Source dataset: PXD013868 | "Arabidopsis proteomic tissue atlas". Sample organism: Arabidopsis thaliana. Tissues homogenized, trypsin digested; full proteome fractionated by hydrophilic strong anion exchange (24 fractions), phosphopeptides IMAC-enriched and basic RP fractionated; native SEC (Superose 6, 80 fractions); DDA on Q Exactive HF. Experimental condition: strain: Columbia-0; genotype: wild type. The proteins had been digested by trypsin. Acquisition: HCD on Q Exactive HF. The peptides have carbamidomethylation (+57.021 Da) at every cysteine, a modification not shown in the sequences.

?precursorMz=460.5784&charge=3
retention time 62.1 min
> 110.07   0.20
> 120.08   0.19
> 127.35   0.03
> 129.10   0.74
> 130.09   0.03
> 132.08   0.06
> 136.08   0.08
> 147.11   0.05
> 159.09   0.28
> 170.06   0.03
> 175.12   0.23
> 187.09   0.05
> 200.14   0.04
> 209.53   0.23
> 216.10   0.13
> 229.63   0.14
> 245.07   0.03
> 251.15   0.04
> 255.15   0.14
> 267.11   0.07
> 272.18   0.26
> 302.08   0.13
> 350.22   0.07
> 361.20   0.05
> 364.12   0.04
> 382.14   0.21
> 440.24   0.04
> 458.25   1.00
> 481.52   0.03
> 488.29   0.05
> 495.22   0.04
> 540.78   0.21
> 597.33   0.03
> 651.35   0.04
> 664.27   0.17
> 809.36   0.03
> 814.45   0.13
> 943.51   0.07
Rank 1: WIHEDLKPWR (confidence 98%)
Monoisotopic mass: 1378.7146 Da
Precursor mass error: -0.9 ppm
Intensity explained: 58%
Cleavages seen: 8 of 9
Order taken from the database: L6-K7
Fragment matches:
m/z 110.07: immonium H
m/z 159.09: immonium W
m/z 175.12: y(1)
m/z 229.63: y(3)++
m/z 251.15: IH internal
m/z 267.11: HE internal
m/z 272.18: a(2)
m/z 350.22: y(5)++
m/z 361.20: y(2)
m/z 364.12: HED-H2O internal
m/z 382.14: HED internal
m/z 440.24: y(3)-H2O
m/z 458.25: y(3)
m/z 495.22: IHED internal
m/z 540.78: y(8)++
m/z 597.33: y(9)++
m/z 814.45: y(6)
m/z 943.51: y(7)